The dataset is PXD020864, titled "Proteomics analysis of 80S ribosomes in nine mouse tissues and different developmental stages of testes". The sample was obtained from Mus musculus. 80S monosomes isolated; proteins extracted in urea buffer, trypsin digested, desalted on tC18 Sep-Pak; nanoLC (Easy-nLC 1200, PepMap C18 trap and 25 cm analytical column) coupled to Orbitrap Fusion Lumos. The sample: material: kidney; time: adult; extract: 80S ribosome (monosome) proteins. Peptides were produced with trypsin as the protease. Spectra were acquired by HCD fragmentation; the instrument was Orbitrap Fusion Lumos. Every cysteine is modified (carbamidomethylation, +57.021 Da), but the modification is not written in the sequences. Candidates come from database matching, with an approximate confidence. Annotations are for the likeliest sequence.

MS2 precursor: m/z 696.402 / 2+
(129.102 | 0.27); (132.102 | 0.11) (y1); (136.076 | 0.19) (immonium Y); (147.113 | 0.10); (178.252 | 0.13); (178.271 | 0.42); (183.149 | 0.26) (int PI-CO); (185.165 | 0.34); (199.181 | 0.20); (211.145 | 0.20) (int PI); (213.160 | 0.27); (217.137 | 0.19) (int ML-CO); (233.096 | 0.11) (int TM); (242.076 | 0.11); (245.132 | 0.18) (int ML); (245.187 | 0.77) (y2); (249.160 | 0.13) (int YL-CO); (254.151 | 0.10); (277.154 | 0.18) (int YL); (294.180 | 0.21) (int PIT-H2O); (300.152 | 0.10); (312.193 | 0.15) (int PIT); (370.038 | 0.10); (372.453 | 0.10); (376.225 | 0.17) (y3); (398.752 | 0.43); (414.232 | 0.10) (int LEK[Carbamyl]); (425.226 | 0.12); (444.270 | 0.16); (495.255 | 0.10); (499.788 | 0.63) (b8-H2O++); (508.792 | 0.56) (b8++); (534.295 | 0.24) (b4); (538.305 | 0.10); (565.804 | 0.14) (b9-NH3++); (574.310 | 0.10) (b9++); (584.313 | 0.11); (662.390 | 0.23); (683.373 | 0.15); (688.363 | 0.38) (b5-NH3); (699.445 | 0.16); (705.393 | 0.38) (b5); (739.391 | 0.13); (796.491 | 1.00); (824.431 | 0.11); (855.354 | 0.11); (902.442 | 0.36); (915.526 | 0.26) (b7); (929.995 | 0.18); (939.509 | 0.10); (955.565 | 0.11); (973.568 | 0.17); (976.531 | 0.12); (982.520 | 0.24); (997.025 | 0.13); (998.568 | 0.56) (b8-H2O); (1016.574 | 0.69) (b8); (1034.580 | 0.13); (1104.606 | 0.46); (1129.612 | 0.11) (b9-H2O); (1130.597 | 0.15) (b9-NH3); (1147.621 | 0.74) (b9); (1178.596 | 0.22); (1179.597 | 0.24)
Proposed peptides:
  KYLEK[Carbamyl]PITMLL (90%)
Modifications: carbamylation on K5 | Theoretical neutral mass: 1390.7894 Da | Backbone bonds with an ion: 6 of 10 | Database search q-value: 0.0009 | Source protein: Dihydrolipoyllysine-residue acetyltransferase component of pyruvate dehydrogenase complex, mitochondrial (Dlat, Q8BMF4) | Residues: 632-642 | Species: Mus musculus | Precursor neutral mass: 1390.789 Da